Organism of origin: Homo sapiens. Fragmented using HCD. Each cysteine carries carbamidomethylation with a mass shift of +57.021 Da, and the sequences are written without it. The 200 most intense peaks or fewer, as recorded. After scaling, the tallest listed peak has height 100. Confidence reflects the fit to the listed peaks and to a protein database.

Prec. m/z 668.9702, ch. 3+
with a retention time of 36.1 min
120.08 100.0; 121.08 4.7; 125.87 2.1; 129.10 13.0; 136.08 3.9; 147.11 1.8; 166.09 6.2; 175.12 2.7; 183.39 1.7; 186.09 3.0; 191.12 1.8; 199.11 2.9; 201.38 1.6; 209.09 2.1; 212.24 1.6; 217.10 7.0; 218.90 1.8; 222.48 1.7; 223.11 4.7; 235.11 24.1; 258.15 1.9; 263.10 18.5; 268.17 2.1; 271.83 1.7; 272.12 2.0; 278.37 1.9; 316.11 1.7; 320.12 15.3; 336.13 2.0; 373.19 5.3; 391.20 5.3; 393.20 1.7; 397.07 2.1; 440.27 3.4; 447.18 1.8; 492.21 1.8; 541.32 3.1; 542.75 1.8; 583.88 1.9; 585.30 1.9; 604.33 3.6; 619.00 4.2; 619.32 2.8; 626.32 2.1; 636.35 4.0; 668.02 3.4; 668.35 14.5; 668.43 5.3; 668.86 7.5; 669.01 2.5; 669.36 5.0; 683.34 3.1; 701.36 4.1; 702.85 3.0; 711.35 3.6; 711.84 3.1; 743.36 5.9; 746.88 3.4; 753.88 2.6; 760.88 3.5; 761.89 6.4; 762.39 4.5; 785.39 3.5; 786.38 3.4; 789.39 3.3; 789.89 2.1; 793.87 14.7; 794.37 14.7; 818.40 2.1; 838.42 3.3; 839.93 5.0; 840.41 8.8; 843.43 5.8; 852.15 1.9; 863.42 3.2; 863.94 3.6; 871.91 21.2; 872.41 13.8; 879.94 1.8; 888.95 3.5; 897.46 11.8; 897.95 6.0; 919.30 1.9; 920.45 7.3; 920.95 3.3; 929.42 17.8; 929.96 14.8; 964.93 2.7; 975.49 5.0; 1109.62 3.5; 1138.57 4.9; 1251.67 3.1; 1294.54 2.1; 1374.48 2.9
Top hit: FDGVTSM(+15.99)LYHHHGVGQGF, probability 90%
PTMs: oxidation on M7
Precursor error: -3.0 ppm
Share of listed intensity explained: 47%
Bonds covered: 6 of 17
Species: Homo sapiens
Residues the ladder does not order: T5-Q16
Assigned peaks:
imm F 120.08
imm F 13C 121.08
imm Y 136.08
y1 166.09
GQ internal 186.09
y2 223.11
a2 235.11
GVT internal 258.15
b2 263.10
DGV internal 272.12
b3 320.12
TSM(+15.99) internal 336.13
y14²⁺ 793.87
y14²⁺ 13C 794.37
y16²⁺ 871.91
y16²⁺ 13C 872.41
y17²⁺ 929.42